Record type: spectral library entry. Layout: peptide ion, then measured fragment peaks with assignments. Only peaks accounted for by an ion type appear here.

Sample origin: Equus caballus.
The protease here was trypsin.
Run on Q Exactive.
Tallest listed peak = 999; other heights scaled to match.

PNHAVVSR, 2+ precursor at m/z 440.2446
110.072 999 immonium H
175.120 299 y1
209.103 239 internal HA
212.103 79 b2
245.124 80 y2-NH3
252.109 166 internal NH
332.136 172 b3-NH3
334.696 389 y6^2
361.219 239 y3
460.289 463 y4
531.326 721 y5
668.385 225 y6
Confidence: 0.99